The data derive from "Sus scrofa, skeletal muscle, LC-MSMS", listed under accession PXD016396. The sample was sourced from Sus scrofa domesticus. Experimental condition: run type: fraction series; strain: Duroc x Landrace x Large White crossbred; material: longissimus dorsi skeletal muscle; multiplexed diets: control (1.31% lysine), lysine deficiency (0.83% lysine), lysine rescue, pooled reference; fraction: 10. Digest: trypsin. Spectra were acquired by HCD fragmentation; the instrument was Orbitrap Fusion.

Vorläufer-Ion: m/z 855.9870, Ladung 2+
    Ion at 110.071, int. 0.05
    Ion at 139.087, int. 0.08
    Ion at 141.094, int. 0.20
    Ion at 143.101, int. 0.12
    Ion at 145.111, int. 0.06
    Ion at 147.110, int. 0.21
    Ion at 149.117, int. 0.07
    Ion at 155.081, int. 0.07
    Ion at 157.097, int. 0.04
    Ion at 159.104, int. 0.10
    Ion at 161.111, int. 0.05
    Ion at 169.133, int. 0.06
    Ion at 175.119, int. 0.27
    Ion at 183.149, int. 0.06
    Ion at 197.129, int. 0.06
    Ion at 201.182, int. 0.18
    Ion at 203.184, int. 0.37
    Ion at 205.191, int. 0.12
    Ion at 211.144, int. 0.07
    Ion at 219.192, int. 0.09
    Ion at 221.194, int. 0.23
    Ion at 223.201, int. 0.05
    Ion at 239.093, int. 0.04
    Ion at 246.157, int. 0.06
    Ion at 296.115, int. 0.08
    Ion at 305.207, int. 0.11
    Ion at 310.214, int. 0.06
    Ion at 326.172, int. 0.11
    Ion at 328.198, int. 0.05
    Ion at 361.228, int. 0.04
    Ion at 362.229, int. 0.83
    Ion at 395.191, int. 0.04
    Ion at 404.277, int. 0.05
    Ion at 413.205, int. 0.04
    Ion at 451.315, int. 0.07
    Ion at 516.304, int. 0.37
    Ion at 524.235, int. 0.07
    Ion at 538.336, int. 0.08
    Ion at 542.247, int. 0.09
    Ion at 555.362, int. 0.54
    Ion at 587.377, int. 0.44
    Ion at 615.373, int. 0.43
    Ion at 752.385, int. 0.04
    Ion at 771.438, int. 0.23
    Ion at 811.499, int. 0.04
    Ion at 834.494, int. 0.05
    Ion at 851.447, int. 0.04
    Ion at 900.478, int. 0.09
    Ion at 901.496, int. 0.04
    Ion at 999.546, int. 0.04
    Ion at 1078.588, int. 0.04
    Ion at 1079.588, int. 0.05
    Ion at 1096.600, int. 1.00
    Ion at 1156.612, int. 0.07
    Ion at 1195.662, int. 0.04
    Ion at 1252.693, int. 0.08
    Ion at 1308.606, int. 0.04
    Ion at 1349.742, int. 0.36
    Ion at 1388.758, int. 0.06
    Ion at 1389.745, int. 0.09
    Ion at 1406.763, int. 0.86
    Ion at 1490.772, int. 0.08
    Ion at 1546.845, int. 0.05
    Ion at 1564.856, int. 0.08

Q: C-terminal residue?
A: R, arginine.

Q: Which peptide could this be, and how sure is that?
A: [+304.2054]-GPGVPVESEPIVAR (99%)

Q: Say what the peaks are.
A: 175.119 = y(1), 246.157 = y(2), 555.362 = y(5), 771.438 = y(7), 900.478 = y(8), 999.546 = y(9), 1096.600 = y(10), 1195.662 = y(11), 1252.693 = y(12), 1349.742 = y(13), 362.229 = b(1), 516.304 = b(3), 615.373 = b(4), 811.499 = b(6), 1156.612 = b(9), 328.198 = y(3)-NH3, 538.336 = y(5)-NH3, 1078.588 = y(10)-H2O, 1079.588 = y(10)-NH3, 587.377 = a(4), 155.081 = int. PG, 157.097 = int. GV, 169.133 = int. VP-CO, 183.149 = int. PI-CO, 197.129 = int. VP, 211.144 = int. PI, 310.214 = int. PIV, 326.172 = int. PVE, 413.205 = int. PVES, 542.247 = int. PVESE

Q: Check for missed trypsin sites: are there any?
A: None were missed.